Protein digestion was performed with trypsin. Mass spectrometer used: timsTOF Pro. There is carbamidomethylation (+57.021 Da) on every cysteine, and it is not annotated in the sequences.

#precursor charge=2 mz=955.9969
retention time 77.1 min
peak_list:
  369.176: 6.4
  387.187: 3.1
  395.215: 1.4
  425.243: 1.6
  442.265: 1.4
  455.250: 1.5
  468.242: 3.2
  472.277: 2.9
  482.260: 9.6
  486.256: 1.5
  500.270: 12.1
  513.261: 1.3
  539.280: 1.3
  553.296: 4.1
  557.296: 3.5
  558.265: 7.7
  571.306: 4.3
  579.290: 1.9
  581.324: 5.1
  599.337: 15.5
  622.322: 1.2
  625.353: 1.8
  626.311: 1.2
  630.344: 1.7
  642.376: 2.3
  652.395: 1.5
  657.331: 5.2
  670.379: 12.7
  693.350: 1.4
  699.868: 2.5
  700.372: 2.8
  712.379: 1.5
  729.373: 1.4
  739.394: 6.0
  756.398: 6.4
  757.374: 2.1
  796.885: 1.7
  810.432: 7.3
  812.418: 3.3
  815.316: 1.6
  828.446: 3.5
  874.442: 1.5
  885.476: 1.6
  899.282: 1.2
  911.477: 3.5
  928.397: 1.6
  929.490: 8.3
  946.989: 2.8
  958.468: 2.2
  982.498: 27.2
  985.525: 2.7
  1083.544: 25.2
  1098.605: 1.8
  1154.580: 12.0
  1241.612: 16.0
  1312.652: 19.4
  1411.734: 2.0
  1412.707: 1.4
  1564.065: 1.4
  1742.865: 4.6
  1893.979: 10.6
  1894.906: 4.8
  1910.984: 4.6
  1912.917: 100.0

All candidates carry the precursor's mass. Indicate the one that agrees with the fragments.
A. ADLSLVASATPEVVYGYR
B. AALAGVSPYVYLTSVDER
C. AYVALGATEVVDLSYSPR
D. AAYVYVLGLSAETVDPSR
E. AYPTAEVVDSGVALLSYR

A: ADLSLVASATPEVVYGYR.

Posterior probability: 99%
Fragment matches:
- 558.265: y4
- 657.331: y5
- 756.398: y6
- 982.498: y8
- 1083.544: y9
- 1154.580: y10
- 1241.612: y11
- 1312.652: y12
- 387.187: b4
- 500.270: b5
- 599.337: b6
- 670.379: b7
- 828.446: b9
- 929.490: b10
- 369.176: b4-H2O
- 482.260: b5-H2O
- 581.324: b6-H2O
- 739.394: b8-H2O
- 810.432: b9-H2O
- 911.477: b10-H2O
- 472.277: a5
- 642.376: a7
- 946.989: precursor-H2O++
- 1910.984: precursor